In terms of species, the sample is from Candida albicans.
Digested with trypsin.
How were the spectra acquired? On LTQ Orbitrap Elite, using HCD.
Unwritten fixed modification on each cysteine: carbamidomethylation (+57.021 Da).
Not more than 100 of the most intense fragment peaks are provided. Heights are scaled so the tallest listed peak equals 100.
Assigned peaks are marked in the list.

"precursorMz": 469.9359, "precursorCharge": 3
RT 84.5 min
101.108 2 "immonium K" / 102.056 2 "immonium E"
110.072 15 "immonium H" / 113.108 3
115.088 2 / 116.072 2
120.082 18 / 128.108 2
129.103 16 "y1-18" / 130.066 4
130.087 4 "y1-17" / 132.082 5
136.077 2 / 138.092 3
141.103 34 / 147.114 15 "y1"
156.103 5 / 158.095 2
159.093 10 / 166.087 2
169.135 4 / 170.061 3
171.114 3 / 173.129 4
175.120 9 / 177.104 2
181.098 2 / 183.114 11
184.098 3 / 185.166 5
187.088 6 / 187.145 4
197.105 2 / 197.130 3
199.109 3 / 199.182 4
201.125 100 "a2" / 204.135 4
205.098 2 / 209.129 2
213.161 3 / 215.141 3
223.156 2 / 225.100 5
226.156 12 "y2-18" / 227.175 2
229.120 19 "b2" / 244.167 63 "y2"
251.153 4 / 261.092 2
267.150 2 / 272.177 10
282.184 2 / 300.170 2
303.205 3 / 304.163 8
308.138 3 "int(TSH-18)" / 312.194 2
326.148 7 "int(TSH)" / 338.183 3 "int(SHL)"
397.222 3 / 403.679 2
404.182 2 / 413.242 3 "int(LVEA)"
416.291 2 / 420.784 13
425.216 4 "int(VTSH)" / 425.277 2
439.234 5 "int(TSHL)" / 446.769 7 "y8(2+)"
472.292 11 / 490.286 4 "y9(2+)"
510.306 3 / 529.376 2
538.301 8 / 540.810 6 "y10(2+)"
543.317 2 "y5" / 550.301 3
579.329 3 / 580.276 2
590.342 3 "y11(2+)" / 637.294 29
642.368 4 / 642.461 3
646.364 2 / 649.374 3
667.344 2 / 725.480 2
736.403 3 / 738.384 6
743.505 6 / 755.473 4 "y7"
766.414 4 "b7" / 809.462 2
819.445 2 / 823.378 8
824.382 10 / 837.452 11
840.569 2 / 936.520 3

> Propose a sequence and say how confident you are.
DLVTSHLVEAVPK
P(correct): 99%
Runners-up: none close

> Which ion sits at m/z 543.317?
m/z 543.317 corresponds to y5, i.e. the last 5 residues (EAVPK), charge 1+.

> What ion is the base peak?
At m/z 201.125 the ion is a2, which denotes the first 2 residues (DL), charge 1+, minus CO.